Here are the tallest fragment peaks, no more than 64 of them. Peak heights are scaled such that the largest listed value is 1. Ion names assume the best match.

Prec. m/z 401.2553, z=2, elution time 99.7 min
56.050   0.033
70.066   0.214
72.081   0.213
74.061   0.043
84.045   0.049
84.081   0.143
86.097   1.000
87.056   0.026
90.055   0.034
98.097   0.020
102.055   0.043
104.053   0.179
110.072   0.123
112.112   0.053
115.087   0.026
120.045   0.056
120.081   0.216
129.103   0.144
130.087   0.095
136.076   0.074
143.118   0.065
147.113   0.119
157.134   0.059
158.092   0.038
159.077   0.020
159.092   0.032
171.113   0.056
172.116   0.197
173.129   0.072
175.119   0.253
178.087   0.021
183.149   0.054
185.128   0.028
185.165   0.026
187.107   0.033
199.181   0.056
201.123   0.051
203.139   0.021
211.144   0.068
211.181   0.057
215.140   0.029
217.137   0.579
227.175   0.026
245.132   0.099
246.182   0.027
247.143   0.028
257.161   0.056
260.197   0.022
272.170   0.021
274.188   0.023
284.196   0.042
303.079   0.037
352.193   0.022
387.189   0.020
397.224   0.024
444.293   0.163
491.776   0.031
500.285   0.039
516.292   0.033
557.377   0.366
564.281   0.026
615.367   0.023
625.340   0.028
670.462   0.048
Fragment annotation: 175.119 is y1, 274.188 is y2, 444.293 is y4, 557.377 is y5, 670.462 is y6, 245.132 is b2, 158.092 is y1-NH3, 257.161 is y2-NH3, 397.224 is b4-H2O, 217.137 is a2, 143.118 is LG-CO internal, 171.113 is LG internal, 199.181 is IL-CO internal, 227.175 is IL internal, 284.196 is ILG internal, 72.081 is immonium V, 86.097 is immonium L/I, 104.053 is immonium M
Call: MILGIVR
Reliability: 98%
Formula: C36H68N10O8S
Calculated monoisotopic mass: 800.4942 Da
Matched intensity: 55%
Bond coverage: 5 of 6
Protein: DNA replication licensing factor MCM7 (mcm-7, O16297)
Taxon: Caenorhabditis elegans
Precursor neutral mass: 800.496 Da
Order not fixed by the main ion series: G4-I5

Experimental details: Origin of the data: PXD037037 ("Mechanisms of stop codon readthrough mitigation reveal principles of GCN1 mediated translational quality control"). Species in the dataset: Caenorhabditis elegans and Homo sapiens. Cleaved with trypsin. The fragmentation method was HCD, and the measurements were made on Q Exactive HF.